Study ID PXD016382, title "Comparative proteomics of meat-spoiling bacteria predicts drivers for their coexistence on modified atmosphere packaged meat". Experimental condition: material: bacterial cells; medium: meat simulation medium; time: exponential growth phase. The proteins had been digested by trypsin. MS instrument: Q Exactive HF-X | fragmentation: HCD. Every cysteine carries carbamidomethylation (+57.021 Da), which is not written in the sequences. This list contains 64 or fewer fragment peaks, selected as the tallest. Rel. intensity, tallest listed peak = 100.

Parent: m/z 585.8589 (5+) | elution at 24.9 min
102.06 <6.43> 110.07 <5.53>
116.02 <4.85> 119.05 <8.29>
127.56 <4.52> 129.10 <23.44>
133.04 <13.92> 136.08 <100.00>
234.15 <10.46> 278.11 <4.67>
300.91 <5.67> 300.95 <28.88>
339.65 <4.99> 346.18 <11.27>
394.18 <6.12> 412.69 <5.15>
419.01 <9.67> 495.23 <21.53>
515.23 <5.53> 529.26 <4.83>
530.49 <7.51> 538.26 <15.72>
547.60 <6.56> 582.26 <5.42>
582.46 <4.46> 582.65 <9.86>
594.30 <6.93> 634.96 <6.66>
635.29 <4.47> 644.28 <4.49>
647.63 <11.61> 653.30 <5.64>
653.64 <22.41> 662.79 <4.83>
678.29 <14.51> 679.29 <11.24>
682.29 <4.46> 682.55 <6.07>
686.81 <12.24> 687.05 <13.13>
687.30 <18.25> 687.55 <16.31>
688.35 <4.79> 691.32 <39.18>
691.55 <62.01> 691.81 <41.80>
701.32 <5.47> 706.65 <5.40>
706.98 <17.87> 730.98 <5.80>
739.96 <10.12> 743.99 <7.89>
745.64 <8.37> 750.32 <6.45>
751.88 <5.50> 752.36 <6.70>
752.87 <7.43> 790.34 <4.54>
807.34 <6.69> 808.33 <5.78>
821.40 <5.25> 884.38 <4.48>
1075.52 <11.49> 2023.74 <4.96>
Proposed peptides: {"YNREDECGTCHGN[+0.9840]GAKPGTEPVTCSK": "70%", "YNREDECGTCHGNGAKPGTEPVTCSK as its M+1 isotope": "10%"}
The 1 Da shift has two readings: isotope or deamidation.
Neutral mass: 2924.258 Da
Ion assignments (best match):
* 234.15 = y2
* 394.18 = y3
* 495.23 = y4
* 594.30 = y5
* 346.18 = y6^2+
* 1075.52 = y10
* 538.26 = y10^2+
* 752.36 = y15^2+
* 547.60 = y16^3+
* 653.64 = y19^3+
* 706.98 = y20^3+
* 278.11 = b2
* 678.29 = b5
* 339.65 = b5^2+
* 807.34 = b6
* 745.64 = b20^3+
* 129.10 = y1-H2O
* 529.26 = y10-H2O^2+
* 582.26 = precursor-H2O^5+
* 582.46 = precursor-NH3^5+
* 102.06 = imm(E)
* 110.07 = imm(H)
* 133.04 = imm(C(cam))
* 136.08 = imm(Y)
* 752.87 = y15^2+ M+1